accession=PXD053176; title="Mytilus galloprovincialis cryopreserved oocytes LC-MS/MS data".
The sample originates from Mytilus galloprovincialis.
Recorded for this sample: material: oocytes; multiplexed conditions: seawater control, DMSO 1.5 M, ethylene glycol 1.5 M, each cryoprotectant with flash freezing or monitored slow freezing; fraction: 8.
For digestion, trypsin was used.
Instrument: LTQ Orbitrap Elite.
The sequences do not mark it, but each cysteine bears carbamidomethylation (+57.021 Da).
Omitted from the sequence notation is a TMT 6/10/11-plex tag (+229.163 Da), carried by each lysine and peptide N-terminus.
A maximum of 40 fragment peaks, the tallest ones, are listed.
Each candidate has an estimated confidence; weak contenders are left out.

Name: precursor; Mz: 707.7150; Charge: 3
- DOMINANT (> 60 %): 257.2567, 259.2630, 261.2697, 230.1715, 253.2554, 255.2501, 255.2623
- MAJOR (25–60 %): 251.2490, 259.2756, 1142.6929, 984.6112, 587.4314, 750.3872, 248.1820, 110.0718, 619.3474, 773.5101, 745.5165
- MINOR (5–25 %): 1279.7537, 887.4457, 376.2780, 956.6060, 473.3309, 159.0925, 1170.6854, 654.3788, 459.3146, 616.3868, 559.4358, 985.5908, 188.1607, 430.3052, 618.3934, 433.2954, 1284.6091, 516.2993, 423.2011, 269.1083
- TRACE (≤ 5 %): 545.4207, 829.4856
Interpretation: KWPNWHM[Oxidation]CMK
Confidence: 0.70
Other candidates: KWPNWHMCM[Oxidation]K, 0.30
Protein's organism: Mytilus galloprovincialis; Observed mass: 2120.123 Da
Identified fragments under the best match:
230.17,cleaved tag
1142.69,a5+
984.61,b4+
587.43,b1+
750.39,y4-CH4SO+
110.07,immonium H
773.51,b2+
745.52,a2+
887.45,y5-CH4SO+
376.28,y1+
159.09,immonium W
1170.69,b5+
654.38,b6++
559.44,a1+